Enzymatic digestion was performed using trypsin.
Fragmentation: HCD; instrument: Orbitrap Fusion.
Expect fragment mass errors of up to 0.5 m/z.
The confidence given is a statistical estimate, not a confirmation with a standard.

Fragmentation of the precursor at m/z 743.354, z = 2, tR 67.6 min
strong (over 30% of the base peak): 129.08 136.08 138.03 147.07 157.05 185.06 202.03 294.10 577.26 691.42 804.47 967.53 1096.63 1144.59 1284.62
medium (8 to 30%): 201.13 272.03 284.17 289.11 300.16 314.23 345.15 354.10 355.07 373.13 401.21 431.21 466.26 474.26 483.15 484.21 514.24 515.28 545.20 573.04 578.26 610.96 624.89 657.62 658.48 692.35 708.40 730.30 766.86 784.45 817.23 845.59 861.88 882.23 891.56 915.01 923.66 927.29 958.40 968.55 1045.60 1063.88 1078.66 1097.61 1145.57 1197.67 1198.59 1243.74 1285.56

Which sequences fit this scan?
#1 SNSTEYLNPWFK 0.99

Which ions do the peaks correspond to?
y(1)-H2O 129.08, Imm-Y 136.08, y(1) 147.07, b(2)-NH3 185.06, b(2) 202.03, b(3)-NH3 272.03, b(3) 289.11, y(2) 294.10, b(4)-NH3 373.13, y(4) 577.26, y(4) M+1 578.26, y(5) 691.42, y(5) M+1 692.35, y(6) 804.47, y(7) 967.53, y(7) M+1 968.55, y(8) 1096.63, y(8) M+1 1097.61, y(9) 1197.67, y(10) 1284.62, y(10) M+1 1285.56